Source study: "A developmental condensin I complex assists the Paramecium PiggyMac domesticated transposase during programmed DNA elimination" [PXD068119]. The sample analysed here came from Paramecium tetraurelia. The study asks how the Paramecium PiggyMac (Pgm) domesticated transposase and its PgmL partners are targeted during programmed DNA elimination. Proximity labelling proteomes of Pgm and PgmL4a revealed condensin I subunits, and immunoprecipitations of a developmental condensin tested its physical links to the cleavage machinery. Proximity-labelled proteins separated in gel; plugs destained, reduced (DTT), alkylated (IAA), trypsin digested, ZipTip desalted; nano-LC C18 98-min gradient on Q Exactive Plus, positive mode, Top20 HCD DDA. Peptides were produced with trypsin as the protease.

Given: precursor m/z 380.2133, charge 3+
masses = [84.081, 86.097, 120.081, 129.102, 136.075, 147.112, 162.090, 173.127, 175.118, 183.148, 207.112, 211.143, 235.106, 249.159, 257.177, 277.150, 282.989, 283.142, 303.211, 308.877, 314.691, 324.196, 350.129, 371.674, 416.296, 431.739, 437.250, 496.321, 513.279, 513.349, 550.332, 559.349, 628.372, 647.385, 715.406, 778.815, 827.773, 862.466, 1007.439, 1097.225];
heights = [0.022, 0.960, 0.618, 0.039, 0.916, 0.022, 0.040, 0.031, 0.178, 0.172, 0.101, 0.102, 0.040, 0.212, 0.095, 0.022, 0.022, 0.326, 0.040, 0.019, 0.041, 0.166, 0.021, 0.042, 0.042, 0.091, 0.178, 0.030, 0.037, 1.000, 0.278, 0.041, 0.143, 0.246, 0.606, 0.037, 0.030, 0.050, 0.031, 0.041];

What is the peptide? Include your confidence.
IYFSDPIKR, 0.99

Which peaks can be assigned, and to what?
175.118: y1+; 303.211: y2+; 416.296: y3+; 513.349: y4+; 257.177: y4++; 628.372: y5+; 314.691: y5++; 715.406: y6+; 862.466: y7+; 431.739: y7++; 513.279: y8++; 277.150: b2+; 496.321: y4-NH3+; 249.159: a2+; 183.148: internal PI-CO; 207.112: internal FS-CO; 211.143: internal PI; 235.106: internal FS; 84.081: immonium K-NH3; 86.097: immonium L/I; 120.081: immonium F; 136.075: immonium Y

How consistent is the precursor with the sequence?
m/z (calc) = 380.2134; error = -0.2 ppm.

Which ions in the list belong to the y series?
y1, y2, y3, y4, y5, y6, y7 and y8.

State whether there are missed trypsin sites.
After K8; 1 in total.